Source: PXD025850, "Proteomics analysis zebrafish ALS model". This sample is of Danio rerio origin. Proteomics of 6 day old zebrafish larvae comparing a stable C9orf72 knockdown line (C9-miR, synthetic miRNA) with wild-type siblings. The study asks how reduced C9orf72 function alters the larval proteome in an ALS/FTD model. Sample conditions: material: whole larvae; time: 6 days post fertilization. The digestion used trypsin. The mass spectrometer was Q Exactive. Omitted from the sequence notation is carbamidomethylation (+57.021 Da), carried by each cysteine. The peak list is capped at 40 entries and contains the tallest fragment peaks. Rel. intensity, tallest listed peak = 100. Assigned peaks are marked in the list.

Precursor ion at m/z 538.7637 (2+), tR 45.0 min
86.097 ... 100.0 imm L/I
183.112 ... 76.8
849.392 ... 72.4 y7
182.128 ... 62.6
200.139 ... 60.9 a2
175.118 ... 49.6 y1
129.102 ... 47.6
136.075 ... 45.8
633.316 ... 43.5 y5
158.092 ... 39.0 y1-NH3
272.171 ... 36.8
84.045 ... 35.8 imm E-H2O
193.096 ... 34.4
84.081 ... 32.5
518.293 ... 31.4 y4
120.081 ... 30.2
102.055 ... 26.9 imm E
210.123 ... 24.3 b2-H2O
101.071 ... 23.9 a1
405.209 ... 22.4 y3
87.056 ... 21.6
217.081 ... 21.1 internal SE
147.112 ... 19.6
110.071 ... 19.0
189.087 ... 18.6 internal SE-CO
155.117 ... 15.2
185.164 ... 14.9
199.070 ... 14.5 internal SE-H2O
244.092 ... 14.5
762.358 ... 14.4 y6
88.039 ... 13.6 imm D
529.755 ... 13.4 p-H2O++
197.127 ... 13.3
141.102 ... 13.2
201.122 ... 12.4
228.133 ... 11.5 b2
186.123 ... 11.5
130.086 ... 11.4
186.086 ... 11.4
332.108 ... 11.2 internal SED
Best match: QVSEDLTER
Match probability: 99%
Precursor mass error: -1.6 ppm
Matched intensity: 54%
Bond coverage: 6 of 8
Measured neutral mass: 1075.513 Da